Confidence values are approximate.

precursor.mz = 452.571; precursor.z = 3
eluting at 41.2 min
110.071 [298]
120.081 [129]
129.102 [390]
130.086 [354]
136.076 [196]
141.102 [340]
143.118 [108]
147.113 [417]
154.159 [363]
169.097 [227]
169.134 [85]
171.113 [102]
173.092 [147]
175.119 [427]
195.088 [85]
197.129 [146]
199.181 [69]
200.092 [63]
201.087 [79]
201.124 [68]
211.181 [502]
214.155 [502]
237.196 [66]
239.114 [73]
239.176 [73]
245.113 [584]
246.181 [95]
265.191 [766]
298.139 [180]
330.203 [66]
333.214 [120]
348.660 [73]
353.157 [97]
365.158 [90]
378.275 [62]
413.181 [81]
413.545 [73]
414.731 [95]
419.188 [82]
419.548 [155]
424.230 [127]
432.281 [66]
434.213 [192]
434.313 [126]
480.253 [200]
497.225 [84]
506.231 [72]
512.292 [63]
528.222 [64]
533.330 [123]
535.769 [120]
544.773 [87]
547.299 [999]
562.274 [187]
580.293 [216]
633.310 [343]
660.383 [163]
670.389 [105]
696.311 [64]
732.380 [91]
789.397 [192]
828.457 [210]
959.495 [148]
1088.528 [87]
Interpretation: VPAEMGTHTVSVK, 99%
Monoisotopic mass: 1354.6915 Da; Protein: Filamin-A (FLNA, P21333); Protein's organism: Homo sapiens; Order not shown by the fragments: G6-T7
Ions assigned:
ion	m/z
H immonium	110.071
y1-H2O	129.102
y1-NH3	130.086
y1	147.113
a2	169.134
b2	197.129
y2	246.181
internal PAE	298.139
y3	333.214
y8^2	414.731
y12^3	419.548
y4	432.281
y9^2	480.253
y5	533.330
y10-H2O^2	535.769
y10^2	544.773
y11^2	580.293
y6	670.389
y8	828.457
y9	959.495

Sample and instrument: Material from Homo sapiens was analysed. The sample: clinical group: histologically normal; time: adult; material: urinary bladder; extract: basic reversed-phase peptide fractionation; method: basic reversed-phase fractionation, LTQ Orbitrap Elite; fraction: 15. Fragmented by HCD.